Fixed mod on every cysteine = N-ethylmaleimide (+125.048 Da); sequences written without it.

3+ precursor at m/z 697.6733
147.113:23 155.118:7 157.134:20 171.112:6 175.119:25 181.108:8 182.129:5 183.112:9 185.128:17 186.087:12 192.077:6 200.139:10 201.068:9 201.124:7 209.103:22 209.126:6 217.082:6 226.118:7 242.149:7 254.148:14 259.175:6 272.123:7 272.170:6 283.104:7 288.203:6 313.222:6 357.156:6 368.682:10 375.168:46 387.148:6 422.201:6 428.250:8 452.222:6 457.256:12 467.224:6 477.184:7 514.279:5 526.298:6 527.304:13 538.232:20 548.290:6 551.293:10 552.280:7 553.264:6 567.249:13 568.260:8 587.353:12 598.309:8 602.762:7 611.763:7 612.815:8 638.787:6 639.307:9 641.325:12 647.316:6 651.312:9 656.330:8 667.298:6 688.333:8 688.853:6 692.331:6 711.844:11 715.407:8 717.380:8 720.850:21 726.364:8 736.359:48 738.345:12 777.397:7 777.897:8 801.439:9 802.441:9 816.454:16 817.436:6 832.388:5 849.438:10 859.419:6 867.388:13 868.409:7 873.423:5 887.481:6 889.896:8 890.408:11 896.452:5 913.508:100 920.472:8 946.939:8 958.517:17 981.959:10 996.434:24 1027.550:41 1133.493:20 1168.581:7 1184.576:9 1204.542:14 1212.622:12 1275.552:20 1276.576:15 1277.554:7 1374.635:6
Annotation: {"y1": 147.113, "y2": 375.168, "y3": 538.232, "y4": 651.312, "y6": 867.388, "y7": 996.434, "y8": 1133.493, "y8^2": 567.249, "y9": 1204.542, "y9^2": 602.762, "y10": 1275.552, "y11": 1374.635, "y12^2": 738.345, "y14^2": 832.388, "y15^2": 889.896, "y17^2": 981.959, "b2": 200.139, "b3": 313.222, "b4": 428.250, "b7": 717.380, "b8": 816.454, "b9": 887.481, "b10": 958.517, "b11^2": 548.290, "b12^2": 612.815, "b13^2": 656.330, "b14^2": 720.850, "b15^2": 777.397, "y2-H2O": 357.156, "b2-H2O": 182.129, "b2-NH3": 183.112, "b14-H2O^2": 711.844, "int VAA": 242.149, "b15^2 iso1": 777.897}
Assignment: KALDSTTVAAHESEIYCK, probability 99%
Modifications: only the fixed ones
Molecular formula: C90H143N23O32S
Theoretical neutral mass: 2089.9990 Da
Share of listed intensity explained: 36%
Source protein: Cysteine and glycine-rich protein 3 (Csrp3, P50463)
Position in protein: 42-59
Taxon: Rattus norvegicus
Order taken from the database: S5-T6

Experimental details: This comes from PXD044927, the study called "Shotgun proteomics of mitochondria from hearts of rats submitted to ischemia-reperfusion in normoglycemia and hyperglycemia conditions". Origin (species): Rattus norvegicus. Sample conditions: material: cardiac mitochondria; treatment: ex vivo ischemia-reperfusion; medium: hyperglycemic Krebs-Henseleit buffer. Proteolysis: trypsin. Spectra were acquired on Q Exactive HF.